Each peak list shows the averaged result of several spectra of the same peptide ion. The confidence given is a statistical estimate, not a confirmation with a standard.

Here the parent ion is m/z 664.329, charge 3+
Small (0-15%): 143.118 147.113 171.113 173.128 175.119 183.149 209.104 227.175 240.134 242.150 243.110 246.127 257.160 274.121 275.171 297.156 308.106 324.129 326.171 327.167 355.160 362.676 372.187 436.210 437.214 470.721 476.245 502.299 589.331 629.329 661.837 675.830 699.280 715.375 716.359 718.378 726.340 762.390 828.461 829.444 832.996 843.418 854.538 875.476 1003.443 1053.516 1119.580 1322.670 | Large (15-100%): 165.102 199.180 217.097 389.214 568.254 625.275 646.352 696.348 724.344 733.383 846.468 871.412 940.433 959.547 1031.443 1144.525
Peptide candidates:
1. HADLMGVFC(cam)ILSGSLN(deam)QK | high, 99%
Modifications: carbamidomethylation on C9 and deamidation on N16; Theoretical neutral mass: 1989.9652 Da; Matched intensity: 40%; Bond coverage: 11 of 17; Source protein: Phosphoserine phosphatase (serB, P0AGB0)
Peaks accounted for: y1+ (147.113); b2+ (209.104); y2-H2O+ (257.160); y2+ (275.171); b3+ (324.129); b7++ (362.676); y3-H2O+ (372.187); b8++ (436.210); b4+ (437.214); b5+ (568.254); b6+ (625.275); a7+ (696.348); y7-H2O+ (716.359); b7+ (724.344); y8-H2O+ (829.444); a8+ (843.418); b8+ (871.412); a9+ (1003.443); b9+ (1031.443); b10+ (1144.525)

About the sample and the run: The origin of the sample is Escherichia coli. Fragmentation method: HCD.